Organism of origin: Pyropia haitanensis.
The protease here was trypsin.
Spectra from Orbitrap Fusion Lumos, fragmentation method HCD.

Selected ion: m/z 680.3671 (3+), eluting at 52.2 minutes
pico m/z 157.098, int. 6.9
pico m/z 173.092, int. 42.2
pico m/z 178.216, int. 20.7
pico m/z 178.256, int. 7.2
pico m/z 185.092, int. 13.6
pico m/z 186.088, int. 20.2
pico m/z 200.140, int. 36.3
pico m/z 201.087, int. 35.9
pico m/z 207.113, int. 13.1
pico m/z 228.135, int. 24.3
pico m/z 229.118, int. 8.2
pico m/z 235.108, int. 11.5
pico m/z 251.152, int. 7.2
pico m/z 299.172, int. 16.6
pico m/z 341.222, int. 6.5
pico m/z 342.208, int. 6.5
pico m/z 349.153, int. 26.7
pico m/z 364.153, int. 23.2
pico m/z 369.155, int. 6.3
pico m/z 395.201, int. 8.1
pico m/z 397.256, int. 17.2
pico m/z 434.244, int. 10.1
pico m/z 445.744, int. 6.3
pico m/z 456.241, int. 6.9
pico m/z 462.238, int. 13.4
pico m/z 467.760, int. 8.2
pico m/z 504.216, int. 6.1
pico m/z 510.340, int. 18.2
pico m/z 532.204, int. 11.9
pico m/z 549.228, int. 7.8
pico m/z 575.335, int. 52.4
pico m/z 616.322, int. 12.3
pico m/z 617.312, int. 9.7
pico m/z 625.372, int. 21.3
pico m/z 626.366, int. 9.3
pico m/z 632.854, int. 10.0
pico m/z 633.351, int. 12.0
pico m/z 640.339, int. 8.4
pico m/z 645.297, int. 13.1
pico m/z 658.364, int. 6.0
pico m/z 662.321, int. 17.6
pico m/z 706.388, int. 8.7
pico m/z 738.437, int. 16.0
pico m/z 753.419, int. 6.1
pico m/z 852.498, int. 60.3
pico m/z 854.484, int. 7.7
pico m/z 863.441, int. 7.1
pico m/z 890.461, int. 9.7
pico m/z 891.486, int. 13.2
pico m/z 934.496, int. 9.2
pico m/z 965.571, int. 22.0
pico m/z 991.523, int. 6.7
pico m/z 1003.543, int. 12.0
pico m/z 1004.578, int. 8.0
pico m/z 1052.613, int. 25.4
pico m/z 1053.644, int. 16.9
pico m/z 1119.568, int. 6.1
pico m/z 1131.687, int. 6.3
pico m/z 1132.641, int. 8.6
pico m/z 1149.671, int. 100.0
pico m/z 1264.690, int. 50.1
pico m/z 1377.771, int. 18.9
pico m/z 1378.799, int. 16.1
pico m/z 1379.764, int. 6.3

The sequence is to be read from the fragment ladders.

Neutral mass 2038.079 Da (precursor m/z 680.3671, 3+).

The y ladder begins at 19.018 (water plus a proton) and is read from the C-terminus:
y ion 397.256: +378.238 = residues not identified by this step
y ion 510.340: +113.084 = L/I
y ion 625.372: +115.032 = D
y ion 738.437: +113.065 = L/I
y ion 852.498: +114.061 = N
y ion 965.571: +113.073 = L/I
y ion 1052.613: +87.042 = S
y ion 1149.671: +97.058 = P
y ion 1264.690: +115.019 = D
y ion 1377.771: +113.081 = L/I
Step from the final y ion to the whole peptide (MH+): 661.32 = residues not identified by this step

Series: b; read from: N-terminus; start: a proton (1.007):
b2 201.087: +200.080 = possibly A + E, or C + P
b3 364.153: +163.066 = Y
b5 549.228: +185.075 = possibly A + N, or G + Q
b6 662.321: +113.093 = L/I

The steps fix <200.080>Y<185.075>LLDPSLNLDL<378.238>, where a mass stands for residues that they leave open. Each L may be isoleucine.

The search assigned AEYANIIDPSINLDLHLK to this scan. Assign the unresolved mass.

200.080 Da is AE, whose residues add up to 200.080.
185.075 Da is AN, whose residues add up to 185.080.
378.238 Da is HLK, whose residues add up to 378.238.
The peptide's calculated mass is 2038.074 Da.

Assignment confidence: very strong
Explained peaks:
m/z 157.10: PS-CO internal
m/z 173.09: a2+
m/z 185.09: PS internal
m/z 186.09: AN internal
m/z 200.14: NI-CO internal
m/z 201.09: b2+
m/z 207.11: YA-CO internal
m/z 228.14: NI internal
m/z 229.12: ID internal
m/z 235.11: YA internal
m/z 251.15: LH internal
m/z 299.17: ANI internal
m/z 349.15: YAN internal
m/z 364.15: b3+
m/z 397.26: y3+
m/z 462.24: YANI internal
m/z 510.34: y4+
m/z 532.20: b5-NH3+
m/z 549.23: b5+
m/z 575.34: y10++
m/z 625.37: y5+
m/z 632.85: y11++
m/z 633.35: y11++ M+1
m/z 645.30: b6-NH3+
m/z 662.32: b6+
m/z 738.44: y6+
m/z 852.50: y7+
m/z 890.46: b16++
m/z 965.57: y8+
m/z 1052.61: y9+
m/z 1132.64: y10-NH3+
m/z 1149.67: y10+
m/z 1264.69: y11+
m/z 1377.77: y12+